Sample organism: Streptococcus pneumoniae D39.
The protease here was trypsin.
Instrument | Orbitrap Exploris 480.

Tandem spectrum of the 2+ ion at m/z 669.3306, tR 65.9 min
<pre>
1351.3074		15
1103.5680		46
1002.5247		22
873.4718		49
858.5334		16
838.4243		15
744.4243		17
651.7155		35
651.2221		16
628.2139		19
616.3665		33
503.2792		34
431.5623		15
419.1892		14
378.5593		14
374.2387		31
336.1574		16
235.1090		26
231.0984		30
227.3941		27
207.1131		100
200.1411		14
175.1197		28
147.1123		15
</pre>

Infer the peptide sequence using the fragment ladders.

With a charge of 2+, the precursor at m/z 669.3306 amounts to 1336.647 Da as a neutral molecule.

y-ion series, C-terminus onward, starting at 19.018 (water plus a proton):
y1 147.1123: +128.0945 = K
y3 374.2387: +227.1264 = a mass that would fit A + R, or L/I + N, or Q + V
y4 503.2792: +129.0405 = E
y5 616.3665: +113.0873 = L/I
y6 744.4243: +128.0578 = Q
y7 873.4718: +129.0475 = E
y8 1002.5247: +129.0529 = E
y9 1103.5680: +101.0433 = T
Step from the last y ion to MH+: 234.09 = a mass that would fit A + Y, or F + S, or M(+15.99) + S

b series, read from the N-terminus, beginning at a proton (1.007):
b2 235.1090: +234.1017 = a mass that would fit A + Y, or F + S, or H + P
b3 336.1574: +101.0484 = T

From these steps alone: [234.1017]TEEQLE[227.1264]K. L stands for leucine or isoleucine, which have the same mass.

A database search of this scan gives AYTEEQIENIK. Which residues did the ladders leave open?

234.1017: AY, 234.100 by calculation
227.1264: NI, 227.127 by calculation
Peptide mass: 1336.651 Da (calculated).

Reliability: almost certain, 99%
Fragment matches: 147.1123 -> y1, 207.1131 -> a2, 231.0984 -> int TE, 235.1090 -> b2, 336.1574 -> b3, 374.2387 -> y3, 503.2792 -> y4, 616.3665 -> y5, 744.4243 -> y6, 873.4718 -> y7, 1002.5247 -> y8, 1103.5680 -> y9